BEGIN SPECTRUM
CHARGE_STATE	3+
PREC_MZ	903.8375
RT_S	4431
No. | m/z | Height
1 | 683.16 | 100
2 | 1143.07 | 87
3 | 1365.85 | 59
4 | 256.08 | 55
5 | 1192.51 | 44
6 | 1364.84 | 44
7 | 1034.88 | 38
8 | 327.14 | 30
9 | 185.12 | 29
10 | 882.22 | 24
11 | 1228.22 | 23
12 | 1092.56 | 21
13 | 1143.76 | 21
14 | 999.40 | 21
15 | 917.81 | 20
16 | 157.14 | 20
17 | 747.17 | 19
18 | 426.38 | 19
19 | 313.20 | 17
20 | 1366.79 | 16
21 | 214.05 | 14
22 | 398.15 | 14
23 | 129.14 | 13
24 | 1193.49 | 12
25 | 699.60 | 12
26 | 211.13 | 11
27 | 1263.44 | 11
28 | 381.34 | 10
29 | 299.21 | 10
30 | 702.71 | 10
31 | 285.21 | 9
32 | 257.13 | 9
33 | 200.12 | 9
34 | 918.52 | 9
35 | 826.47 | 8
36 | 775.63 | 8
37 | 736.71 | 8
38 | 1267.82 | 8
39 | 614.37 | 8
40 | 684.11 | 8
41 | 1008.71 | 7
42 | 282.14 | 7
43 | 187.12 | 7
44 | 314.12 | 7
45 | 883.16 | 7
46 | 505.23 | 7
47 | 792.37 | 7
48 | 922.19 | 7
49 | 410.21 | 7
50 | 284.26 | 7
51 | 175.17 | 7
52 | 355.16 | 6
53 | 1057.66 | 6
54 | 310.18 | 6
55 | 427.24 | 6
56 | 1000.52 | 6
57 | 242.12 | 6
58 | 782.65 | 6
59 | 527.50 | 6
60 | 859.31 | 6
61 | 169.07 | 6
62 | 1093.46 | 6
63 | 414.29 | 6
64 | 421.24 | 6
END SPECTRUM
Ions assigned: [(175.17, "y1 +R"), (699.60, "y6"), (1057.66, "y9 +TQE"), (1267.82, "y11 +PL"), (1364.84, "y12 +P"), (683.16, "y12^2"), (747.17, "y13^2 +K"), (782.65, "y14^2 +A"), (882.22, "y16^2 +AQ"), (917.81, "y17^2 +A"), (999.40, "y18^2 +Y"), (1034.88, "y19^2 +A"), (1092.56, "y20^2 +D"), (1143.07, "y21^2 +T"), (1192.51, "y22^2 +V"), (1263.44, "y24^2 +AA"), (185.12, "b2 +LA"), (256.08, "b3 +A"), (327.14, "b4 +A"), (426.38, "b5 +V"), (527.50, "b6 +T"), (299.21, "a4"), (614.37, "a7"), (157.14, "a2 or y1-18"), (427.24, "b5 M+1")]
Peptide: LAAAVTDAYAAQAKPPLTQELIAQVR
Estimated confidence: secure
Alternative assignments: none found
Modifications: none | Monoisotopic mass: 2708.4861 Da | Bonds covered: 16 of 25 | Order not fixed by the main ion series: L1-A2, A11-Q12, P16-L17, T18-E20, L21-V25

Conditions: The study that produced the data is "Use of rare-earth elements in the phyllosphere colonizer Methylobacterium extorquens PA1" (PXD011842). Organism: Methylorubrum extorquens PA1. The study examines how rare-earth elements such as La3+ regulate methanol dehydrogenases and other proteins in the phyllosphere bacterium Methylobacterium extorquens PA1. Proteomes of bacteria recovered from Arabidopsis thaliana leaves (in planta) were compared with those of bacteria grown on plates, and La3+-regulated proteins were identified in defined media. Experimental condition: strain: PA1; material: bacterial cells. Digestion of the proteins employed trypsin. Instrument: Orbitrap Fusion; fragmentation: HCD. Fragment tolerance: 0.5 m/z.